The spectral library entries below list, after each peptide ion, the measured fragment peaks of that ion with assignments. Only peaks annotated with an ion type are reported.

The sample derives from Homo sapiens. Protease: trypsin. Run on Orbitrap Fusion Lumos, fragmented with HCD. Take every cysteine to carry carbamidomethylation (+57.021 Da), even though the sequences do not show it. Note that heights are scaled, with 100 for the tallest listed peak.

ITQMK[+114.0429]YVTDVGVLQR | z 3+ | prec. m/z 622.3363
416.258(24)(y3) 572.352(100)(y5) 671.420(72)(y6) 786.452(53)(y7) 887.493(71)(y8)
986.558(25)(y9) 1149.616(26)(y10)
Match probability: 99%

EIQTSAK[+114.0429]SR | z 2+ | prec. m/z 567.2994
215.138(49)(a2) 262.151(31)(y2) 437.233(43)(y7-H2O++) 437.724(38)(y7-NH3++) 662.358(63)(y5)
763.401(100)(y6) 891.474(56)(y7)
Match probability: 99%

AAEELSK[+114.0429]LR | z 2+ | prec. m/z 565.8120
115.086(16)(a2) 143.082(17)(b2) 175.119(25)(y1) 259.093(21)(int. EE) 272.124(21)(b3)
530.342(19)(y3) 617.373(100)(y4) 730.455(59)(y5) 859.501(37)(y6) 860.502(37)(y6 isotope)
970.530(15)(y7-H2O) 988.550(33)(y7)
Match probability: 99%

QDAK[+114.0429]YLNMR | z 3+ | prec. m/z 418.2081
136.075(61)(Y immonium) 158.092(8)(y1-NH3) 175.119(18)(y1) 226.081(10)(b2-H2O) 244.093(6)(b2)
289.133(7)(y2-NH3) 297.118(5)(b3-H2O) 298.103(7)(b3-NH3) 306.160(23)(y2) 403.175(14)(y3-NH3)
406.206(6)(int. K[+114.0429]Y) 420.203(100)(y3) 516.260(7)(y4-NH3) 533.287(70)(y4) 539.259(6)(b4-H2O)
540.244(19)(b4-NH3) 696.349(43)(y5) 703.304(6)(b5-NH3)
Match probability: 99%